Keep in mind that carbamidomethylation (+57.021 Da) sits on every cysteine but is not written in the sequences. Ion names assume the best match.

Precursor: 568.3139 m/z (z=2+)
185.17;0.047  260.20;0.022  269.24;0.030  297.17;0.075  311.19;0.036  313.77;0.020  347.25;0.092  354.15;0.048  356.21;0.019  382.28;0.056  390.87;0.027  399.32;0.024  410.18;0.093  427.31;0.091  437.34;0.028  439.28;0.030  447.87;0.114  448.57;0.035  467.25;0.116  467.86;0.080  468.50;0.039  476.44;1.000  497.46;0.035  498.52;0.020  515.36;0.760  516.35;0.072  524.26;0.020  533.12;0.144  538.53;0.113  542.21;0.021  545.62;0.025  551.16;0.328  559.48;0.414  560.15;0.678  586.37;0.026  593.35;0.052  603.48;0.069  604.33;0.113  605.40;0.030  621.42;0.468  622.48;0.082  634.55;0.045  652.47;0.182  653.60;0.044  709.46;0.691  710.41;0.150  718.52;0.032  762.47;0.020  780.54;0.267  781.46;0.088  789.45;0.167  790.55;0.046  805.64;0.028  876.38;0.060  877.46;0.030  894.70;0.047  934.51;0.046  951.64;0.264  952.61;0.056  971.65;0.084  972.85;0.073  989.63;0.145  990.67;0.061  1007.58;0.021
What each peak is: 260.20: y2, 347.25: y3, 515.36: y5, 652.47: y6, 709.46: y7, 780.54: y8, 390.87: y8++, 894.70: y9, 447.87: y9++, 951.64: y10, 476.44: y10++, 533.12: y11++, 185.17: b2, 356.21: b4, 427.31: b5, 621.42: b7, 718.52: b8, 789.45: b9, 989.63: b11, 497.46: y5-H2O, 762.47: y8-H2O, 934.51: y10-NH3, 410.18: b5-NH3, 467.25: b6-NH3, 604.33: b7-NH3, 971.65: b11-H2O, 399.32: a5, 593.35: a7, 559.48: parent-H2O++, 516.35: y5 isotope, 605.40: b7-NH3 isotope, 622.48: b7 isotope, 653.60: y6 isotope, 710.41: y7 isotope, 781.46: y8 isotope, 790.55: b9 isotope, 952.61: y10 isotope, 990.67: b11 isotope
Likeliest peptide: ALGNAGHPASIK
Assignment confidence: 99%
Modifications: none
Monoisotopic mass: 1134.6146 Da
Intensity explained: 75%

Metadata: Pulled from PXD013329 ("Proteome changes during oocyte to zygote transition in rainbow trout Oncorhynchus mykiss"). Species: Oncorhynchus mykiss. Experimental condition: material: egg; extract: 1% SDS lysate, in-gel trypsin digest. Cleaved with trypsin. Fragmentation: CID; instrument: LTQ Orbitrap Elite. Expect fragment mass errors of up to 0.5 m/z.